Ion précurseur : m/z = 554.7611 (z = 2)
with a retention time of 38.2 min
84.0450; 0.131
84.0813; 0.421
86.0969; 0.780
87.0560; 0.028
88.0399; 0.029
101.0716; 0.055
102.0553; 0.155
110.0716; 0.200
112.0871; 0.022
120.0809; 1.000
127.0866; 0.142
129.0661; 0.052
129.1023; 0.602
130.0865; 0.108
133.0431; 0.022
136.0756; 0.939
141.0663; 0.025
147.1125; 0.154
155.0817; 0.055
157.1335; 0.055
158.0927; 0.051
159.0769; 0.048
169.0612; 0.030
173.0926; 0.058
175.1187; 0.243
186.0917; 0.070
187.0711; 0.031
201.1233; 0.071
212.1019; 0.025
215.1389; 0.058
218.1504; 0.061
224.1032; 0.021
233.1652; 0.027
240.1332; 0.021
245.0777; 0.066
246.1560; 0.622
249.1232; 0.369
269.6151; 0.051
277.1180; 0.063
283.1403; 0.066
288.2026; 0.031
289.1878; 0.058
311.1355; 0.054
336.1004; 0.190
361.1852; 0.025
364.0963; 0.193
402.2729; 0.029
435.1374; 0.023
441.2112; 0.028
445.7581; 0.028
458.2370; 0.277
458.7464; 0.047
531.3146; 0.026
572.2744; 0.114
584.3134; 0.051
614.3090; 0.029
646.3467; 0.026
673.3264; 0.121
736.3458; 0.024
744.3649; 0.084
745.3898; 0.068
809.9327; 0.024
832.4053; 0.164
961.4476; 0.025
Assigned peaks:
m/z 84.05: E-H2O immonium
m/z 84.08: K-NH3 immonium
m/z 86.10: L/I immonium
m/z 88.04: D immonium
m/z 102.06: E immonium
m/z 120.08: F immonium
m/z 129.10: y1-H2O
m/z 130.09: y1-NH3
m/z 147.11: y1
m/z 201.12: y2-NH3
m/z 218.15: y2
m/z 249.12: a2
m/z 277.12: b2
m/z 289.19: y3
m/z 402.27: y4
m/z 531.31: y5
m/z 646.35: y6
m/z 832.41: y8
m/z 961.45: y9
Possible peptides: {"FEGEDELAAK": "99%"}
Formula: C48H73N11O19
Theoretical neutral mass: 1107.5084 Da
Matched intensity: 49%
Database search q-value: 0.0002
Taxon: Dreissena polymorpha

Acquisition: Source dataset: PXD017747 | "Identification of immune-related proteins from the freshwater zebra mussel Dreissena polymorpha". Species sampled: Dreissena polymorpha. Enzymatic digestion was performed using trypsin. Tandem mass spectra were obtained on Q Exactive HF.